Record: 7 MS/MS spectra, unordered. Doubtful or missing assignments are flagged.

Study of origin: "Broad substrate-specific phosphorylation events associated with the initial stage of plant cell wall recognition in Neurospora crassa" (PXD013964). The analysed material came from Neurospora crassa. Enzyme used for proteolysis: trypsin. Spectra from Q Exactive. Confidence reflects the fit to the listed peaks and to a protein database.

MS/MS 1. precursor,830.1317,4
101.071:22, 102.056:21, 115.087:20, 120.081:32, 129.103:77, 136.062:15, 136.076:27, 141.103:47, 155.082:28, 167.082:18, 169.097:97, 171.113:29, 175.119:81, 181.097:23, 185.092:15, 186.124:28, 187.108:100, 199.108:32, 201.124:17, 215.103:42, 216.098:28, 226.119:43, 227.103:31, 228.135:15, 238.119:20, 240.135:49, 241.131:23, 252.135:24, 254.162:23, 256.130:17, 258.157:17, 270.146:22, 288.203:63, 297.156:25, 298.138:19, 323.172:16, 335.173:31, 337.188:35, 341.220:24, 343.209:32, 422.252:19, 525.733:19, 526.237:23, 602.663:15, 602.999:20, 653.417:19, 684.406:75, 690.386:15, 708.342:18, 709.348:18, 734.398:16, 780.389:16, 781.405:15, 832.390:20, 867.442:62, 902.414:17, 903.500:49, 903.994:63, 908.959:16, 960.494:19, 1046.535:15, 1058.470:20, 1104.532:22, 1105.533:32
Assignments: none made
First choice: no confident match

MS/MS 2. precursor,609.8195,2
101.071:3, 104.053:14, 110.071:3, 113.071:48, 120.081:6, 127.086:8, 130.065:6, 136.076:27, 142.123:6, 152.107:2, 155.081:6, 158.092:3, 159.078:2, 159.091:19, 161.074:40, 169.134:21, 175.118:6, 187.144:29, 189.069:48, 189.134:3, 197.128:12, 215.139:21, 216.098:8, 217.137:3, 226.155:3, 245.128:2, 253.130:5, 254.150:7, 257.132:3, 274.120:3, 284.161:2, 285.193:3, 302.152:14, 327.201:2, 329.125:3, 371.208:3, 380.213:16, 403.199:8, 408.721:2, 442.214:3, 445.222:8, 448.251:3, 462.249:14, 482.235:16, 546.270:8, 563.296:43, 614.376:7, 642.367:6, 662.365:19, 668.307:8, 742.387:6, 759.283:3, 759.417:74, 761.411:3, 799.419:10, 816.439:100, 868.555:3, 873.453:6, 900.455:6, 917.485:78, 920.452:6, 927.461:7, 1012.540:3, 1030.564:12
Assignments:
189.134: y1
462.249: y3
563.296: y4
662.365: y5
759.417: y6
380.213: y6(2+)
816.439: y7
408.721: y7(2+)
917.485: y8
1030.564: y9
189.069: b2
302.152: b3
403.199: b4
285.193: y2-NH3
445.222: y3-NH3
546.270: y4-NH3
742.387: y6-NH3
371.208: y6-H2O(2+)
799.419: y7-NH3
900.455: y8-NH3
442.214: b5-H2O
161.074: a2
127.086: GP-CO internal
155.081: GP internal
159.078: TG internal
169.134: PV-CO internal
187.144: LT-CO internal
197.128: PV internal
215.139: LT internal
254.150: GPV internal
274.120: C(+57.02)L internal
104.053: M immonium
First choice: GMLTGPVTC(+57.02)LR(+14.02)
Certainty: 70%
Other contenders: -

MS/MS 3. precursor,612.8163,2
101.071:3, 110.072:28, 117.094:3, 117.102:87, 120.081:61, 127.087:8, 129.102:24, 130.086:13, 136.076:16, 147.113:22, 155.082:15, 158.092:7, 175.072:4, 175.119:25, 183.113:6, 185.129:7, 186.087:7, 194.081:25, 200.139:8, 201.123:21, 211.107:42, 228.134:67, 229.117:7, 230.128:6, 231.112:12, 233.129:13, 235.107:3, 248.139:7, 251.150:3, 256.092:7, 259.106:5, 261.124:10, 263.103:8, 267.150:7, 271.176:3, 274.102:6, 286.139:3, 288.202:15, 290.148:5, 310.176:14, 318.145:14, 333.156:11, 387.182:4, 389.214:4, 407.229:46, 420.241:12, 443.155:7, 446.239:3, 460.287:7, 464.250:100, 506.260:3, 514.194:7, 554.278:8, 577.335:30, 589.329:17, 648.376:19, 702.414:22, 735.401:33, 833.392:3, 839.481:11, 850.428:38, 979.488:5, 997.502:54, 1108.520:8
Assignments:
147.113: y1
310.176: y2
407.229: y3
464.250: y4
577.335: y5
648.376: y6
735.401: y7
850.428: y8
997.502: y9
228.134: b2
129.102: y1-H2O
130.086: y1-NH3
446.239: y4-H2O
979.488: y9-H2O
554.278: y10-H2O(2+)
211.107: b2-NH3
200.139: a2
127.087: GP-CO internal
155.082: GP internal
185.129: AL internal
233.129: PY-CO internal
235.107: FN(+0.98)-CO internal
256.092: N(+0.98)SA-H2O internal
261.124: PY internal
263.103: FN(+0.98) internal
274.102: N(+0.98)SA internal
318.145: GPY internal
101.071: Q immonium
120.081: F immonium
136.076: Y immonium
First choice: VQFN(+0.98)SALGPYK
Certainty: 99%
Other contenders: -
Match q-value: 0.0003; Protein's organism: Neurospora crassa; Residues the ladder does not order: V1-Q2

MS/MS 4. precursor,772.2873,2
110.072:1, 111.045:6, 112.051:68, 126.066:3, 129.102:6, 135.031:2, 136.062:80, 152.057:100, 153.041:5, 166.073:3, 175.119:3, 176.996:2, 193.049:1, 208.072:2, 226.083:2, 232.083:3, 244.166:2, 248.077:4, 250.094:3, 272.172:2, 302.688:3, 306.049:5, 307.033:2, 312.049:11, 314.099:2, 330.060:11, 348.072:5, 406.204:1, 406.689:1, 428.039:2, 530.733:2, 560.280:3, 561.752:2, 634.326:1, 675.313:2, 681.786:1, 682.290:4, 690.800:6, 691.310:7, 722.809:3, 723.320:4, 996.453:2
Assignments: none made
First choice: none found

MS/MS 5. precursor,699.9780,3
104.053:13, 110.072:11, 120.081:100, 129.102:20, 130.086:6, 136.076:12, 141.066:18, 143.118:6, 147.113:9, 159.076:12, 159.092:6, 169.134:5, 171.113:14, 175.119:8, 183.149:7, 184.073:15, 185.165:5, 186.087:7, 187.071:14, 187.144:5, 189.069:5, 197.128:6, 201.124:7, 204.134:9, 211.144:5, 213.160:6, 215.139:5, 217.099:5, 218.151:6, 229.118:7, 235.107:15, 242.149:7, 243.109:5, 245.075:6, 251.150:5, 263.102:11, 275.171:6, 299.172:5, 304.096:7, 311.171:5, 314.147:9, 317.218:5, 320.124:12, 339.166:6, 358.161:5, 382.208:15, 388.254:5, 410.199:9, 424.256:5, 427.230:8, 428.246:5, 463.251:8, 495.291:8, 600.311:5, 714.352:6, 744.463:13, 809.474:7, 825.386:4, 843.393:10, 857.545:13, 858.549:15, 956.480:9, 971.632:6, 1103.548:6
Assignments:
147.113: y1
204.134: y2
275.171: y3
463.251: y5
600.311: y6
714.352: y7
843.393: y8
956.480: y9
1103.548: y10
187.071: b2
129.102: y1-H2O
130.086: y1-NH3
825.386: y8-H2O
159.076: a2
304.096: DGM internal
320.124: FDG internal
358.161: LDE internal
104.053: M immonium
110.072: H immonium
120.081: F immonium
First choice: ADFDGMLDEFLENHSTAGK as its M+1 isotope
Certainty: 99%
Other contenders: -
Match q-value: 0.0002; Protein's organism: Neurospora crassa; Residues the ladder does not order: A1-D2, F3-E9, S15-T16

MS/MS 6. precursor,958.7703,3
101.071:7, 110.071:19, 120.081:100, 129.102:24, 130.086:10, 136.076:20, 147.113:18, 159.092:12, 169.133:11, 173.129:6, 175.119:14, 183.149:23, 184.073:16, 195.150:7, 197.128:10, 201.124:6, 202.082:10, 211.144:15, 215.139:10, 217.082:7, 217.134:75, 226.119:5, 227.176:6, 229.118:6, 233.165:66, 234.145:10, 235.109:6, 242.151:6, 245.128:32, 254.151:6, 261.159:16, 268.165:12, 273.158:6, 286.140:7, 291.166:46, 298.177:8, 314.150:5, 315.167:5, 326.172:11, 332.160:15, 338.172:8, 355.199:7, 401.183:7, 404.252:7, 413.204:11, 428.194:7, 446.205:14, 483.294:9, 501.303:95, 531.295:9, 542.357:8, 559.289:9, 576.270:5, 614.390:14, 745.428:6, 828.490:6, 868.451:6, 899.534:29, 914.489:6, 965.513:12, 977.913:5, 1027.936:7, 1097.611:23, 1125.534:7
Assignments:
147.113: y1
234.145: y2
291.166: y3
404.252: y4
501.303: y5
614.390: y6
745.428: y7
965.513: y9
1125.534: y10
1027.936: y17(2+)
261.159: b2
129.102: y1-H2O
130.086: y1-NH3
273.158: y3-H2O
483.294: y5-H2O
242.151: y5-H2O(2+)
233.165: a2
183.149: IP-CO internal
184.073: SN-H2O internal
197.128: LT-H2O internal
202.082: SN internal
211.144: IP internal
215.139: LT internal
217.134: PF-CO internal
235.109: FS internal
245.128: PF internal
268.165: PIG internal
314.150: PFS-H2O internal
315.167: SNL internal
332.160: PFS internal
355.199: PIGS internal
446.205: PFSN internal
559.289: PFSNL internal
110.071: H immonium
120.081: F immonium
136.076: Y immonium
159.092: W immonium
First choice: FIPFSNLTANWC(+57.02)C(+57.02)HC(+57.02)GYMLPIGSK as its M+1 isotope
Certainty: 55%
Other contenders: FIPFSN(+0.98)LTANWC(+57.02)C(+57.02)HC(+57.02)GYMLPIGSK 20%; FIPFSNLTAN(+0.98)WC(+57.02)C(+57.02)HC(+57.02)GYMLPIGSK 15%
A deamidated peptide is hard to tell from a heavier isotope of the unmodified one.
Protein's organism: Neurospora crassa

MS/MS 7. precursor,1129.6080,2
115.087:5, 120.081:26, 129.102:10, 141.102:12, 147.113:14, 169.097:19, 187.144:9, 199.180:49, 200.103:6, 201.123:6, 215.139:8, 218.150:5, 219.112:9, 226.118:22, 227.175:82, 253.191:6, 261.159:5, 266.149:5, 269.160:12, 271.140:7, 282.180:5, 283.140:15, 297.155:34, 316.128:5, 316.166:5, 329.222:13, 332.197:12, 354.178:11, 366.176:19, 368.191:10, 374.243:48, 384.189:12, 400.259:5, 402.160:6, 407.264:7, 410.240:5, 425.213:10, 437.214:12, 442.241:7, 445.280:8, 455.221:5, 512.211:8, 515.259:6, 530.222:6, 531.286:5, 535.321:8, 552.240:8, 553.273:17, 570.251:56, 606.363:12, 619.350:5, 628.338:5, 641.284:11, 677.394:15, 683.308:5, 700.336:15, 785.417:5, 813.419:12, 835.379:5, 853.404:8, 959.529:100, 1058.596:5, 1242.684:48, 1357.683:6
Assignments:
147.113: y1
407.264: y3
535.321: y4
606.363: y5
677.394: y6
959.529: y9
1058.596: y10
1242.684: y12
227.175: b2
374.243: b3
445.280: b4
129.102: y1-H2O
813.419: y17-H2O(2+)
199.180: a2
141.102: AP-CO internal
169.097: AP internal
200.103: QA internal
219.112: FA internal
226.118: PAG internal
261.159: IF internal
271.140: QAA internal
283.140: PGQ internal
297.155: APAG internal
316.166: FAP internal
332.197: IFA internal
354.178: PGQA internal
384.189: PAGAS internal
425.213: PGQAA internal
455.221: PAGASA internal
553.273: PGQAAQ internal
120.081: F immonium
First choice: LIFAPAGASADPSVPGQAAQFLK as its M+2 isotope
Certainty: 99%
Other contenders: -
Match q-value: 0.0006; Protein's organism: Neurospora crassa; Residues the ladder does not order: P5-D11, P12-S13, P15-Q17, F21-L22